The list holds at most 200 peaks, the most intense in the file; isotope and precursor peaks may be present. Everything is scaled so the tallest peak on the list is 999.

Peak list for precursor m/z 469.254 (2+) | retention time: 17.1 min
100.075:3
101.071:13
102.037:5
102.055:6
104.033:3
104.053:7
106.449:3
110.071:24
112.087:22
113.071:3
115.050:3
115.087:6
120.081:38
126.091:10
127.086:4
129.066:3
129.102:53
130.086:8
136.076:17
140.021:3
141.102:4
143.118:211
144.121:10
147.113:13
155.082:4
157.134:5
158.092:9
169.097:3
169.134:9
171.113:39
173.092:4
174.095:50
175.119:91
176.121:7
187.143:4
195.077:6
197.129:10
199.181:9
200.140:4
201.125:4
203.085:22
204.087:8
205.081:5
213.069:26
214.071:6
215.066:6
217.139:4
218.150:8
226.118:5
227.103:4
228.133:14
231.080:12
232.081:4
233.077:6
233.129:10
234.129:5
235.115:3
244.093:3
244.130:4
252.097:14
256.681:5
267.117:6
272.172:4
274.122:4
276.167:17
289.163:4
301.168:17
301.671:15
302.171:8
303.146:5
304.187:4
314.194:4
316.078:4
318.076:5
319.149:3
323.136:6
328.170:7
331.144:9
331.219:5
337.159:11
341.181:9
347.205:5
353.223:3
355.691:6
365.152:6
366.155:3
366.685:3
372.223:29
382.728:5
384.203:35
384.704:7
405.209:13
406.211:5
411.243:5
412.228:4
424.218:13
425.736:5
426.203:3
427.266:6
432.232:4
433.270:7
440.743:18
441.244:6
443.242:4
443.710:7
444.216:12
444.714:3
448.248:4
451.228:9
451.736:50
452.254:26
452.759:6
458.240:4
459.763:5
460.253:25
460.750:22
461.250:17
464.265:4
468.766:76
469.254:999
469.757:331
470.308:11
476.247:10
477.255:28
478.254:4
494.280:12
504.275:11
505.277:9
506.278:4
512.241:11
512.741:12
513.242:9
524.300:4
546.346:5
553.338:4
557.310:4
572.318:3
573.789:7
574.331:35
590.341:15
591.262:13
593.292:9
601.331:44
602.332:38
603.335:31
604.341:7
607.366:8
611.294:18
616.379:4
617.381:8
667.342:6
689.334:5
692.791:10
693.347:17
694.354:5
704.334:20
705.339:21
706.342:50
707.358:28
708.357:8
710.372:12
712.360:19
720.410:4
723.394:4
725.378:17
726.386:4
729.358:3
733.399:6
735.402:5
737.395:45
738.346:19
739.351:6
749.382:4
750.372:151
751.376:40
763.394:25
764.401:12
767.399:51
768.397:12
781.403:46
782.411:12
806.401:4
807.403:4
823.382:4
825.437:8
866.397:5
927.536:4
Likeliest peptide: GIGCLYRR
Probability correct: 99%
Alternative assignments: none
Mods: none; Formula: C40H68N14O10S; Theoretical neutral mass: 936.4964 Da; Intensity explained: 59%; Bond coverage: 7 of 7; Source protein: cysteine desulfurase (Amuc_0470, B2UNT8); Order not fixed by the main ion series: none
Assignments:
- 175.119: y1
- 331.219: y2
- 494.280: y3
- 607.366: y4
- 304.187: y4++
- 710.372: y5
- 355.691: y5++
- 767.399: y6
- 384.203: y6++
- 440.743: y7++
- 171.113: b2
- 228.133: b3
- 331.144: b4
- 763.394: b7
- 158.092: y1-NH3
- 314.194: y2-NH3
- 477.255: y3-NH3
- 590.341: y4-NH3
- 693.347: y5-NH3
- 750.372: y6-NH3
- 432.232: y7-NH3++
- 143.118: a2
- 200.140: a3
- 303.146: a4
- 460.253: precursor-H2O++
- 469.254: precursor++
- 274.122: int(IGC)
- 112.087: immonium R-NH3
- 136.076: immonium Y
- 144.121: a2 isotope
- 176.121: y1 isotope
- 384.704: y6++ isotope
- 441.244: y7++ isotope
- 460.750: precursor-H2O++ isotope
- 461.250: precursor-H2O++ 2nd isotope
- 469.757: precursor++ isotope
- 478.254: y3-NH3 isotope
- 694.354: y5-NH3 isotope
- 751.376: y6-NH3 isotope
- 764.401: b7 isotope
- 768.397: y6 isotope

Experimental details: Source organism: Akkermansia muciniphila ATCC BAA-835. Experimental condition: strain: MucT (ATCC BAA-835); material: cells; medium: basal medium; treatment: vehicle control; time: 21 h. Proteins were digested with trypsin. Spectra were acquired by HCD fragmentation; the instrument was Orbitrap Exploris 480.